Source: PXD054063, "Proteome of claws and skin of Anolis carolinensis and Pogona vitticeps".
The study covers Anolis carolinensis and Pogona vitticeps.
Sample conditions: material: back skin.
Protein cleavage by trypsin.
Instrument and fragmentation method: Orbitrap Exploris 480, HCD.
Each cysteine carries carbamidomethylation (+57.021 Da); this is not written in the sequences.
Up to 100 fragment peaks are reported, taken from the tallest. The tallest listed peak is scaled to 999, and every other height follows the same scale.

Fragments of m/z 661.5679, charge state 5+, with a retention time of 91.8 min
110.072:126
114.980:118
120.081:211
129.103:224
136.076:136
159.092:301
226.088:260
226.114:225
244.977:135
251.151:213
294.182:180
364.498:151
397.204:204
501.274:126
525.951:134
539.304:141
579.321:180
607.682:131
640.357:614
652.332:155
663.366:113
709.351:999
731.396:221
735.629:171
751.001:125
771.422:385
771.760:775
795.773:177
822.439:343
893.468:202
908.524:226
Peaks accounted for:
y2: 294.182
y6: 652.332
y7: 709.351
y8: 822.439
y9: 893.468
b2: 251.151
b13^3+: 525.951
b20^3+: 771.422
y1-18: 129.103
H immonium: 110.072
F immonium: 120.081
b20^3+ M+1: 771.760
Matches:
* LHLTEHLKPPFFDVKPSPLDVALGESAAFK (prob. 0.90)
Intensity explained: 51%
Backbone bonds with an ion: 8 of 29
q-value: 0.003
Protein: Titin (TTN, A0ABM5EUM0)
Species: Pogona vitticeps
Observed mass: 3302.803 Da